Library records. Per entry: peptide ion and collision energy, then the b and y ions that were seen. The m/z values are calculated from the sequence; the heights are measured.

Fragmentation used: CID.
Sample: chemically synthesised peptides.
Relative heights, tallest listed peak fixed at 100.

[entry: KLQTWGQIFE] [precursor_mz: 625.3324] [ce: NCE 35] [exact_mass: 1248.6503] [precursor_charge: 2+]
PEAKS
242.186 = 2.0 <b2>
295.129 = 51.0 <y2>
370.245 = 12.0 <b3>
408.213 = 9.0 <y3>
471.293 = 10.0 <b4>
478.272 = 9.0 <b8^2>
536.271 = 3.0 <y4>
551.806 = 45.0 <b9^2>
593.293 = 25.0 <y5>
657.372 = 35.0 <b5>
714.393 = 6.0 <b6>
779.372 = 12.0 <y6>
842.452 = 22.0 <b7>
880.420 = 20.0 <y7>
955.536 = 100.0 <b8>
1008.479 = 3.0 <y8>
1102.604 = 24.0 <b9>

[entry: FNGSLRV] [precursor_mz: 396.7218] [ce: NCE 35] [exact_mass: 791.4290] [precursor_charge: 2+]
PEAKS
118.086 = 4.8 <y1>
262.119 = 31.0 <b2>
274.187 = 14.3 <y2>
319.140 = 23.8 <b3>
338.182 = 38.1 <b6^2>
406.172 = 11.9 <b4>
474.303 = 38.1 <y4>
519.256 = 4.8 <b5>
531.325 = 100.0 <y5>
675.357 = 40.5 <b6>

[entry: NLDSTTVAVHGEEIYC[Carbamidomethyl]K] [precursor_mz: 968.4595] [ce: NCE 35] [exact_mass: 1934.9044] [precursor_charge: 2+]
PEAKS
307.143 = 5.0 <y2>
343.161 = 2.0 <b3>
430.193 = 1.0 <b4>
470.207 = 14.0 <y3>
567.766 = 1.0 <y9^2>
583.291 = 12.0 <y4>
632.289 = 3.0 <b6>
652.819 = 2.0 <y11^2>
677.318 = 4.0 <b13^2>
703.343 = 4.0 <y12^2>
712.333 = 11.0 <y5>
731.357 = 5.0 <b7>
733.860 = 1.0 <b14^2>
753.867 = 5.0 <y13^2>
797.383 = 34.0 <y14^2>
802.394 = 6.0 <b8>
841.376 = 6.0 <y6>
854.896 = 23.0 <y15^2>
895.407 = 1.0 <b16^2>
898.398 = 60.0 <y7>
901.463 = 8.0 <b9>
911.438 = 6.0 <y16^2>
1035.456 = 100.0 <y8>
1038.521 = 26.0 <b10>
1095.543 = 4.0 <b11>
1134.525 = 45.0 <y9>
1205.562 = 97.0 <y10>
1224.585 = 11.0 <b12>
1304.630 = 29.0 <y11>
1353.628 = 17.0 <b13>
1405.678 = 21.0 <y12>
1466.712 = 27.0 <b14>
1506.726 = 7.0 <y13>
1593.758 = 7.0 <y14>
1629.776 = 20.0 <b15>
1708.785 = 6.0 <y15>
1789.806 = 5.0 <b16>

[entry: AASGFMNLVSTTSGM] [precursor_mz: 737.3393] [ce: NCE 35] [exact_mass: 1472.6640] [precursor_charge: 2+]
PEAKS
294.112 = 5.0 <y3>
395.159 = 11.0 <y4>
434.203 = 7.0 <b5>
496.207 = 10.0 <y5>
565.244 = 13.0 <b6>
583.239 = 100.0 <y6>
679.287 = 41.0 <b7>
682.308 = 37.0 <y7>
792.371 = 21.0 <b8>
795.392 = 13.0 <y8>
891.439 = 93.0 <b9>
909.435 = 13.0 <y9>
978.471 = 10.0 <b10>
1040.475 = 10.0 <y10>
1079.519 = 13.0 <b11>
1180.567 = 11.0 <b12>
1187.543 = 3.0 <y11>
1267.599 = 6.0 <b13>
1324.620 = 7.0 <b14>

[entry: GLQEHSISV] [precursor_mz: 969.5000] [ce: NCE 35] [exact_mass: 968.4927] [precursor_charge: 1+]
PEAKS
428.214 = 1.0 <b4>
542.293 = 13.5 <y5>
565.273 = 29.2 <b5>
652.305 = 42.7 <b6>
671.336 = 5.2 <y6>
765.389 = 100.0 <b7>
799.394 = 3.1 <y7>
852.421 = 47.9 <b8>

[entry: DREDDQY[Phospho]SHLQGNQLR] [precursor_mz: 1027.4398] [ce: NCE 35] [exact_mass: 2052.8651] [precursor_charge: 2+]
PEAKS
401.178 = 5.0 <b3>
416.262 = 4.0 <y3>
516.205 = 22.0 <b4>
530.305 = 2.0 <y4>
587.326 = 9.0 <y5>
613.709 = 6.0 <b9^2>
631.232 = 36.0 <b5>
712.328 = 2.0 <y11^2>
715.385 = 9.0 <y6>
734.280 = 1.0 <b11^2>
759.290 = 2.0 <b6>
827.354 = 3.0 <y13^2>
828.469 = 6.0 <y7>
891.876 = 2.0 <y14^2>
940.384 = 4.0 <b15^2>
965.528 = 8.0 <y8>
969.926 = 100.0 <y15^2>
1002.320 = 4.0 <b7>
1052.560 = 2.0 <y9>
1089.352 = 2.0 <b8>
1226.411 = 4.0 <b9>
1295.589 = 3.0 <y10>
1339.495 = 6.0 <b10>
1423.648 = 16.0 <y11>
1467.554 = 4.0 <b11>
1524.575 = 1.0 <b12>
1538.675 = 15.0 <y12>
1653.702 = 3.0 <y13>
1879.761 = 1.0 <b15>

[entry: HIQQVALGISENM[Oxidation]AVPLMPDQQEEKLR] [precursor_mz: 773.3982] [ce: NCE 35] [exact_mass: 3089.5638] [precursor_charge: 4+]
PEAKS
288.203 = 1.0 <y2>
303.672 = 2.0 <b5^2>
339.190 = 5.0 <b6^2>
381.532 = 1.0 <y9^3>
395.732 = 2.0 <b7^2>
401.725 = 1.0 <y6^2>
416.298 = 2.0 <y3>
424.243 = 11.0 <b8^2>
425.212 = 2.0 <y10^3>
462.906 = 2.0 <y11^3>
465.754 = 2.0 <y7^2>
480.785 = 11.0 <b9^2>
495.257 = 6.0 <y12^3>
507.267 = 2.0 <b4>
523.267 = 2.0 <y8^2>
524.301 = 14.0 <b10^2>
528.280 = 3.0 <y13^3>
545.341 = 4.0 <y4>
571.794 = 7.0 <y9^2>
588.822 = 4.0 <b11^2>
600.971 = 3.0 <y15^3>
606.336 = 9.0 <b5>
637.314 = 6.0 <y10^2>
638.985 = 12.0 <y16^3>
645.844 = 9.0 <b12^2>
674.383 = 8.0 <y5>
677.373 = 26.0 <b6>
681.999 = 10.0 <y17^3>
693.856 = 10.0 <y11^2>
711.010 = 19.0 <y18^3>
719.361 = 38.0 <b13^2>
742.382 = 100.0 <y12^2>
748.705 = 16.0 <y19^3>
754.880 = 2.0 <b14^2>
790.457 = 14.0 <b7>
791.917 = 23.0 <y13^2>
802.442 = 6.0 <y6>
804.414 = 18.0 <b15^2>
805.407 = 14.0 <y21^3>
827.435 = 50.0 <y14^2>
829.086 = 6.0 <y22^3>
847.478 = 27.0 <b8>
852.941 = 3.0 <b16^2>
900.953 = 25.0 <y15^2>
909.483 = 5.0 <b17^2>
930.500 = 5.0 <y7>
935.130 = 4.0 <b25^3>
947.481 = 7.0 <y25^3>
957.974 = 19.0 <y16^2>
960.562 = 21.0 <b9>
972.825 = 7.0 <b26^3>
975.003 = 11.0 <b18^2>
985.176 = 4.0 <y26^3>
1022.496 = 12.0 <y17^2>
1023.529 = 17.0 <b19^2>
1045.527 = 6.0 <y8>
1047.595 = 10.0 <b10>
1066.012 = 12.0 <y18^2>
1081.043 = 1.0 <b20^2>
1122.554 = 4.0 <y19^2>
1142.580 = 3.0 <y9>
1145.072 = 2.0 <b21^2>
1151.064 = 9.0 <y20^2>
1176.637 = 2.0 <b11>
1207.606 = 2.0 <y21^2>
1209.101 = 4.0 <b22^2>
1290.680 = 1.0 <b12>

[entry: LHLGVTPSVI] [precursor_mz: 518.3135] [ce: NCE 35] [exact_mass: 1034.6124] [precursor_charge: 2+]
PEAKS
231.170 = 7.4 <y2>
251.150 = 11.1 <b2>
260.666 = 1.9 <b5^2>
318.202 = 3.7 <y3>
359.716 = 3.7 <b7^2>
364.234 = 5.6 <b3>
403.232 = 5.6 <b8^2>
415.255 = 53.7 <y4>
421.256 = 7.4 <b4>
452.766 = 100.0 <b9^2>
461.771 = 31.5 <y9^2>
621.372 = 48.1 <b6>
785.477 = 3.7 <y8>
805.457 = 14.8 <b8>
904.525 = 57.4 <b9>
922.536 = 3.7 <y9>

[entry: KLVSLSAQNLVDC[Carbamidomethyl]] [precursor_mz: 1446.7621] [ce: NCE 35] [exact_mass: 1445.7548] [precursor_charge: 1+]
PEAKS
541.371 = 3.0 <b5>
628.403 = 3.0 <b6>
699.440 = 7.0 <b7>
748.329 = 2.0 <y6>
819.367 = 3.0 <y7>
827.499 = 14.0 <b8>
906.399 = 6.0 <y8>
941.541 = 11.0 <b9>
1019.483 = 6.0 <y9>
1054.625 = 38.0 <b10>
1106.515 = 3.0 <y10>
1153.694 = 69.0 <b11>
1268.721 = 100.0 <b12>
1318.667 = 2.0 <y12>

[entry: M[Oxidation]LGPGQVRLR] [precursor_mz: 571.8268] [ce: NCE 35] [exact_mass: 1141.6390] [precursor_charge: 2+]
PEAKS
175.119 = 18.8 <y1>
261.127 = 20.8 <b2>
288.203 = 14.6 <y2>
318.148 = 10.4 <b3>
413.256 = 20.8 <y7^2>
415.201 = 6.2 <b4>
428.229 = 39.6 <b8^2>
441.767 = 39.6 <y8^2>
444.304 = 6.2 <y3>
472.222 = 6.2 <b5>
484.771 = 14.6 <b9^2>
498.309 = 43.8 <y9^2>
543.373 = 100.0 <y4>
600.281 = 6.2 <b6>
671.431 = 6.2 <y5>
699.349 = 8.3 <b7>
728.453 = 4.2 <y6>
825.505 = 6.2 <y7>
855.451 = 18.8 <b8>
882.527 = 10.4 <y8>
968.535 = 41.7 <b9>
995.611 = 6.2 <y9>

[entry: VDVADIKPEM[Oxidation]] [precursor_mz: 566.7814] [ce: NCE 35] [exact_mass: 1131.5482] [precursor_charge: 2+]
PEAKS
166.053 = 1.0 <y1>
215.103 = 13.0 <b2>
314.171 = 28.0 <b3>
371.211 = 2.0 <b7^2>
385.208 = 22.0 <b4>
392.149 = 31.0 <y3>
459.734 = 42.0 <y8^2>
500.235 = 28.0 <b5>
517.247 = 4.0 <y9^2>
520.244 = 74.0 <y4>
613.319 = 48.0 <b6>
633.328 = 51.0 <y5>
741.414 = 10.0 <b7>
748.355 = 100.0 <y6>
819.392 = 92.0 <y7>
918.460 = 39.0 <y8>
967.509 = 8.0 <b9>
1033.487 = 5.0 <y9>

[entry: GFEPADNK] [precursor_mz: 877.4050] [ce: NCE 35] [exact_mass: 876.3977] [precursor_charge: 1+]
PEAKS
261.156 = 7.0 <y2>
376.183 = 4.0 <y3>
544.273 = 100.0 <y5>
617.257 = 7.0 <b6>
673.315 = 7.0 <y6>
731.299 = 5.0 <b7>

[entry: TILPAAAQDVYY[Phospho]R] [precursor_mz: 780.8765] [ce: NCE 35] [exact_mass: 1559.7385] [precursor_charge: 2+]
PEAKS
328.223 = 3.0 <b3>
418.149 = 2.0 <y2>
496.313 = 1.0 <b5>
567.350 = 2.0 <b6>
581.212 = 4.0 <y3>
617.269 = 100.0 <y10^2>
638.387 = 1.0 <b7>
673.811 = 41.0 <y11^2>
680.280 = 2.0 <y4>
766.446 = 2.0 <b8>
795.307 = 3.0 <y5>
923.366 = 2.0 <y6>
980.541 = 2.0 <b10>
994.403 = 7.0 <y7>
1065.440 = 5.0 <y8>
1136.477 = 1.0 <y9>
1143.604 = 2.0 <b11>
1233.530 = 20.0 <y10>
1346.614 = 2.0 <y11>